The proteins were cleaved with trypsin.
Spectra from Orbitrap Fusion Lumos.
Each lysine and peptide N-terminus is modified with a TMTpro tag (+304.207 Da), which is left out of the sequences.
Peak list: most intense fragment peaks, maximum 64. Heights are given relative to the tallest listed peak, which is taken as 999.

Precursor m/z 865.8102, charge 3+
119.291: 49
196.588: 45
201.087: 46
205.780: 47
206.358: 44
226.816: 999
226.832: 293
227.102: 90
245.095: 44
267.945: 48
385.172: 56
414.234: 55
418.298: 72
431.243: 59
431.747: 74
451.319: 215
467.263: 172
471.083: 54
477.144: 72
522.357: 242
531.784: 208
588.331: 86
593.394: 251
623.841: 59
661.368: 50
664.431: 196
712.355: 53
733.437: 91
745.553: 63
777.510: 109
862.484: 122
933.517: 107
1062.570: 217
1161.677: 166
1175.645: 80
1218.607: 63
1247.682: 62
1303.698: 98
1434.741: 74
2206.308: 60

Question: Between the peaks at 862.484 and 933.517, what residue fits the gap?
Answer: Delta = 71.033; match: alanine (A) (residue mass 71.037).

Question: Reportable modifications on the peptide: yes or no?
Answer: No modifications to list.

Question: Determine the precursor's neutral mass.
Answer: (m/z − 1.00728) × 3 = 2594.409 Da.

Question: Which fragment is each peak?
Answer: 451.319 is y1 +K, 522.357 is y2 +A, 593.394 is y3 +A, 664.431 is y4 +A, 777.510 is y5 +L, 1161.677 is y9, 418.298 is b1 +L, 733.437 is b4 +VTD, 862.484 is b5 +E, 933.517 is b6 +A, 1062.570 is b7 +E, 1175.645 is b8 +L, 1303.698 is b10 +AG, 1434.741 is b11 +M, 201.087 is internal EA, 227.102 is internal PE, 385.172 is internal PESA

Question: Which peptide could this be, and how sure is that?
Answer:
  LVTDEAELAGMPESALAAAK (confidence 0.99)